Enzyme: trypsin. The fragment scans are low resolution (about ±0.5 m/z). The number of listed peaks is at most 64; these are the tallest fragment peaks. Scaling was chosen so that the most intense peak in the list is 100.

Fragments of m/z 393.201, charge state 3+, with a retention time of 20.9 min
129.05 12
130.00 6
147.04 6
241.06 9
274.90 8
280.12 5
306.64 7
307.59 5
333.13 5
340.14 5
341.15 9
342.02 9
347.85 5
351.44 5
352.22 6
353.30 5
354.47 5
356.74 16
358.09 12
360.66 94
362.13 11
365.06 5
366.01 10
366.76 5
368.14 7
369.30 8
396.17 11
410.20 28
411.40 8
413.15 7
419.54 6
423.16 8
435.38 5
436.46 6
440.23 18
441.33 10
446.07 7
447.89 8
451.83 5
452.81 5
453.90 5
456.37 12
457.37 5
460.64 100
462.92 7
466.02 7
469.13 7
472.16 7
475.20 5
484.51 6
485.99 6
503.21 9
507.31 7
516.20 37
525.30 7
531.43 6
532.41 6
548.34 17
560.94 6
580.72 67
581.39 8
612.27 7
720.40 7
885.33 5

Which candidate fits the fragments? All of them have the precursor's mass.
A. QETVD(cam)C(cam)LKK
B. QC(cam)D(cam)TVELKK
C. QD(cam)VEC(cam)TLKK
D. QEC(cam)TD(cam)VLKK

A - QETVD(cam)C(cam)LKK.

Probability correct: 90%
Explained peaks: y1-H2O (129.05), y1 (147.04), b2-NH3 or y5(3+) (241.06), y4(2+) (274.90), b3-H2O (341.15), b3-NH3 (342.02), y5(2+) (360.66), y6(2+) (410.20), b4-H2O (440.23), y7(2+) (460.64), b8(2+) (516.20), y8(2+) (525.30), y4 (548.34), y5 (720.40)